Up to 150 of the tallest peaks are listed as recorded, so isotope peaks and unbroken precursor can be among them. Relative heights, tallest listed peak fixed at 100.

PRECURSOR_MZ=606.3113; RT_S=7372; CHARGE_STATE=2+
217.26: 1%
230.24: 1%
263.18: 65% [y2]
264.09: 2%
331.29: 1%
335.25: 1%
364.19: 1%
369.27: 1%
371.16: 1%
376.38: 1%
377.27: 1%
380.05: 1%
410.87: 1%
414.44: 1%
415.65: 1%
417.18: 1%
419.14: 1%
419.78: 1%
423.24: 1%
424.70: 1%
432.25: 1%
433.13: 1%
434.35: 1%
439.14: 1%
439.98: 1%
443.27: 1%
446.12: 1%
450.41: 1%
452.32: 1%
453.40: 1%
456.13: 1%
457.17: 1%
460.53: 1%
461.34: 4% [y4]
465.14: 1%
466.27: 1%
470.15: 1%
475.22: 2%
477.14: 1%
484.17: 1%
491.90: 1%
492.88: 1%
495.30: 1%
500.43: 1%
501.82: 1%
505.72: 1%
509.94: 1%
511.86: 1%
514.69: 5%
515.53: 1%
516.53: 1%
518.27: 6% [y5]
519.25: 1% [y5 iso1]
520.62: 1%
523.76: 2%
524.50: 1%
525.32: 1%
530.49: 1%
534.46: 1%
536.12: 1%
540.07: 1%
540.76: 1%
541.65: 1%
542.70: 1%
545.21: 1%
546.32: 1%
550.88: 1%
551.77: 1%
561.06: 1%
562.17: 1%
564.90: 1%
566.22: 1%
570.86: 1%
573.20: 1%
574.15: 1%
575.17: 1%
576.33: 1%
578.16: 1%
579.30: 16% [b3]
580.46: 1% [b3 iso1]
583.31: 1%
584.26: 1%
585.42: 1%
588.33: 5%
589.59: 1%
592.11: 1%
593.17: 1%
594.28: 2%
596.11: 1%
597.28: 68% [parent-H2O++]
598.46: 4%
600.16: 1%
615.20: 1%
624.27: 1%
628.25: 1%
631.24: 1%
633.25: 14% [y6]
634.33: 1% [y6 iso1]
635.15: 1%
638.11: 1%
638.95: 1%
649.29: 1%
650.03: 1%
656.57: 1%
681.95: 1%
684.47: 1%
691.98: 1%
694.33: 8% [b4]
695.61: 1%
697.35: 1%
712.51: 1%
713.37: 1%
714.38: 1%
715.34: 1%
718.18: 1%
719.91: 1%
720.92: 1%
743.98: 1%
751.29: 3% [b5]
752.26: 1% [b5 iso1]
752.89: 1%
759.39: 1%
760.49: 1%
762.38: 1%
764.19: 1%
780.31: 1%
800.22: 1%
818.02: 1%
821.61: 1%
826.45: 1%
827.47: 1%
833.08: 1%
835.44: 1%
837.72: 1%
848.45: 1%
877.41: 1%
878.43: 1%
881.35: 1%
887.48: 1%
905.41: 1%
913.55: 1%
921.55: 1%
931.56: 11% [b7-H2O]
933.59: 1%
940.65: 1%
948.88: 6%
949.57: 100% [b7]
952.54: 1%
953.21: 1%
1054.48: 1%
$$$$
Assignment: (tmt)-TTFDGPTPF (0.99)
Intensity explained: 81% | Cleavages seen: 4 of 8 | Neutral mass: 1210.608 Da | Residues whose order the peaks leave open: T1-F3, P6-T7, P8-F9

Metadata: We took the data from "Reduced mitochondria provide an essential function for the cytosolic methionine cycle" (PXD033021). Organism of origin: Paratrimastix pyriformis. Sample details: material: cells; tmt channels: differential centrifugation subcellular fractions (LOPIT). The protease used was trypsin. For these measurements the instrument was Orbitrap Fusion and fragmentation was done by CID. Fragment m/z values are accurate only to about 0.5.